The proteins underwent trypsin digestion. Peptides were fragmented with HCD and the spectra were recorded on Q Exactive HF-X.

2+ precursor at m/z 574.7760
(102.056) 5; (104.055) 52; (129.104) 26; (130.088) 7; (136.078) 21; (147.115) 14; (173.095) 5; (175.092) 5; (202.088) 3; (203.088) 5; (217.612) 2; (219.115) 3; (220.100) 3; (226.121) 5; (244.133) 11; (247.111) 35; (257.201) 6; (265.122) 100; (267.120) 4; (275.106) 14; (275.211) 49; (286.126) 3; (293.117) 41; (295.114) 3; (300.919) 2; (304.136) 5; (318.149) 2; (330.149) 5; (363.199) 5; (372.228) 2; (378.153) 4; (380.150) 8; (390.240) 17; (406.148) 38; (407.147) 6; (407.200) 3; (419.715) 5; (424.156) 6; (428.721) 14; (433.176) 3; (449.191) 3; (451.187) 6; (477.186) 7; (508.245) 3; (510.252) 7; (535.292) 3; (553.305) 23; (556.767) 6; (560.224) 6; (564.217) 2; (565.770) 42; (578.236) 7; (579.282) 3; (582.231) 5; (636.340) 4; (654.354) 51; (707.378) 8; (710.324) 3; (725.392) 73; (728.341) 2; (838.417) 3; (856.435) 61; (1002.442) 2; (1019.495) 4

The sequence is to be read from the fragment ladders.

In neutral form, the 2+ precursor at m/z 574.7760 has a mass of 1147.537 Da.

Series: y; read from: C-terminus; start: water plus a proton (19.018):
y1 147.115: +128.097 = K
y2 275.211: +128.096 = K
y3 390.240: +115.029 = D
y4 553.305: +163.065 = Y
y5 654.354: +101.049 = T
y6 725.392: +71.038 = A
y7 856.435: +131.043 = M
y8 1019.495: +163.060 = Y
Mass difference, last y ion to MH+: 129.05 = E

b-ion ladder, read starting at the N-terminus, from a single proton (1.007):
b2 293.117: +292.110 = possibly E + Y
b3 424.156: +131.039 = M
b? 1002.442: +578.286 = an open gap
Final b -> MH+ less water: 128.09 = K

For the matched peptide, EYMATYDKK, the calculated mass is 1147.522 Da.

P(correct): 0.99
Annotated peaks:
- a2, 265.122
- y6, 725.392
- y7, 856.435
- imm(M), 104.055
- y5, 654.354
- y2, 275.211
- precursor-H2O++, 565.770
- b2, 293.117
- b3-H2O, 406.148
- y1-H2O, 129.104
- y4, 553.305
- imm(Y), 136.078
- y3, 390.240
- y1, 147.115
- y7++, 428.721
- b2-H2O, 275.106
- int(DK), 244.133
- y6-H2O, 707.378
- int(TYD), 380.150
- y8++, 510.252
- b4-H2O, 477.186
- y1-NH3, 130.088
- b5-H2O, 578.236
- y2-H2O, 257.201
- int(ATYD), 451.187
- b3, 424.156
- y6++, 363.199
- y7-H2O++, 419.715
- a1, 102.056
- int(AT), 173.095
- int(MA-CO), 175.092
- int(MA), 203.088
- int(MAT), 304.136
- int(YM-CO), 267.120
- y5-H2O, 636.340
- y8, 1019.495
- int(MAT-H2O), 286.126
- int(YDK), 407.200
- y7-H2O, 838.417
- y4-H2O, 535.292
- int(YM), 295.114
- int(TYDK), 508.245
- y3-H2O, 372.228
- b8, 1002.442